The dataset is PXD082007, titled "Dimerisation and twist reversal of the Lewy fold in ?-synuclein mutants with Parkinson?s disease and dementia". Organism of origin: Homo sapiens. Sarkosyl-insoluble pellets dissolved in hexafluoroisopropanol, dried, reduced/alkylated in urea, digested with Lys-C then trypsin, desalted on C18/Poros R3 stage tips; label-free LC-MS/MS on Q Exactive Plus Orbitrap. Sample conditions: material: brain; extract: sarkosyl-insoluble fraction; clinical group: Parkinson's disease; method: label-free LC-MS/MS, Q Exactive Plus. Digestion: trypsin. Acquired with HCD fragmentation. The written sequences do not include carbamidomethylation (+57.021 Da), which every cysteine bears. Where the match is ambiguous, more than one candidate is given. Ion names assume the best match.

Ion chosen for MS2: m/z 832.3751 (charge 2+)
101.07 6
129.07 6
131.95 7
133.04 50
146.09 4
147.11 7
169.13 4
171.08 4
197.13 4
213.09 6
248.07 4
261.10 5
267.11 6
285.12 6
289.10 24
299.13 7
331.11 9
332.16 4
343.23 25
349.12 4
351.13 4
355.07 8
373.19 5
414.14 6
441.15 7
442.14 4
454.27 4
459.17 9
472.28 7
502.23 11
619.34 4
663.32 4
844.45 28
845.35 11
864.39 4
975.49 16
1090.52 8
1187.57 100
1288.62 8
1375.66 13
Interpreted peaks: 147.11 [y1], 343.23 [y3], 472.28 [y4], 619.34 [y5], 844.45 [y7], 975.49 [y8], 1090.52 [y9], 1187.57 [y10], 1288.62 [y11], 1375.66 [y12], 129.07 [b2], 289.10 [b3], 454.27 [y4-H2O], 459.17 [b5-H2O], 101.07 [a2], 261.10 [a3], 169.13 [internal PV-CO], 197.13 [internal PV], 213.09 [internal PD], 248.07 [internal CS], 331.11 [internal CST-H2O], 349.12 [internal CST], 373.19 [internal PQF], 502.23 [internal PQFE], 133.04 [Imm-C(cam)]
Best hit: GACSTPDMPQFEPVK
How sure: 99%
Close rivals: n/a
Calculated mass: 1662.7382 Da | Precursor error: -1.5 ppm | Share of listed intensity explained: 81% | Bond coverage: 11 of 14 | Protein: Band 4.1-like protein 1 (EPB41L1, Q9H4G0) | Species: Homo sapiens | Neutral mass: 1662.736 Da